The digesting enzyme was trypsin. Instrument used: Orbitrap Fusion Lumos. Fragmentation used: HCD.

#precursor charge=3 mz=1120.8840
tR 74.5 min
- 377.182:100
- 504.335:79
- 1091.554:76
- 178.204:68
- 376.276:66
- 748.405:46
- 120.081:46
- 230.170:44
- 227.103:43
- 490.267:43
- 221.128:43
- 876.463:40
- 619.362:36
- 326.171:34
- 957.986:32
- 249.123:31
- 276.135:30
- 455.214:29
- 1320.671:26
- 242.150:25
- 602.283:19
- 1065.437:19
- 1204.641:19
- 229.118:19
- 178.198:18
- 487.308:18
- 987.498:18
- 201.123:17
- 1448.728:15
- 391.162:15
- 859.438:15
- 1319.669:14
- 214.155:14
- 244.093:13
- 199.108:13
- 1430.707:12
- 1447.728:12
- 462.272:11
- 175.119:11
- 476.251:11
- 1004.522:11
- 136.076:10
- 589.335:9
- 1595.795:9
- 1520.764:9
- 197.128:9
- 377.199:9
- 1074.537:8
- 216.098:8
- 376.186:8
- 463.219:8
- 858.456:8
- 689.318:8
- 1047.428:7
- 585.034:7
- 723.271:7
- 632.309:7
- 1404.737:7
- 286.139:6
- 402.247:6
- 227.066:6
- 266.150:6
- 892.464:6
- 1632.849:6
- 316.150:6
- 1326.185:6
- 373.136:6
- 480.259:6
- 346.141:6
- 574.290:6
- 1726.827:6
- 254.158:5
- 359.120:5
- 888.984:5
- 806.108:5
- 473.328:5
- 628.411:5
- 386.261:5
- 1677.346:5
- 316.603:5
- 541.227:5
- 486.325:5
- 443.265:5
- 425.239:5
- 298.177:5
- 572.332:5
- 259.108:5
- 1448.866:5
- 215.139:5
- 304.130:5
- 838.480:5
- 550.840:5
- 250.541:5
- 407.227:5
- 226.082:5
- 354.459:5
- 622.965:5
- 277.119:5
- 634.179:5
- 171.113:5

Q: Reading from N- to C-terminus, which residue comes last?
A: Lysine, K.

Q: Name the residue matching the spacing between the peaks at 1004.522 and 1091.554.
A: The interval measures 87.032 and matches serine (S), residue mass 87.032.

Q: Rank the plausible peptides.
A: TFQIVPEVEFSSSSDLFQDISQQEDQK[TMT6plex]
Confidence: secure

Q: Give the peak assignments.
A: 120.081 = immonium F | 197.128 = int VP | 199.108 = int PE-CO | 201.123 = int IS | 214.155 = int QI-CO | 216.098 = int SQ | 221.128 = a(2) | 227.103 = int PE | 229.118 = int EV | 230.170 = tag ion | 242.150 = int QI | 244.093 = int QD | 249.123 = b(2) | 259.108 = int EF-H2O | 276.135 = int FQ | 277.119 = int EF | 316.150 = int SDL | 326.171 = int VPE | 373.136 = int QED | 376.186 = int VEF | 376.276 = y(1) | 377.182 = b(3) | 391.162 = int FQD | 425.239 = int VPEV | 455.214 = int PEVE | 462.272 = a(4) | 463.219 = int VEFS | 486.325 = y(2)-H2O | 487.308 = y(2)-NH3 | 490.267 = b(4) | 504.335 = y(2) | 589.335 = b(5) | 602.283 = int PEVEF | 619.362 = y(3) | 689.318 = int PEVEFS | 748.405 = y(4) | 858.456 = y(5)-H2O | 859.438 = y(5)-NH3 | 876.463 = y(5) | 987.498 = y(6)-NH3 | 1004.522 = y(6) | 1074.537 = y(7)-NH3 | 1091.554 = y(7) | 1204.641 = y(8) | 1319.669 = y(9) | 1430.707 = y(10)-NH3 | 1447.728 = y(10) | 1448.728 = y(10)+i

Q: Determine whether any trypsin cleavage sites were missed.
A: Zero missed sites.

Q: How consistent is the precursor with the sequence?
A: From the calculated m/z, 1120.8822, an error of +1.6 ppm follows.

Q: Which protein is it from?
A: Phosphatase and actin regulator 4 (Phactr4, Q501J7), residues 358 to 384.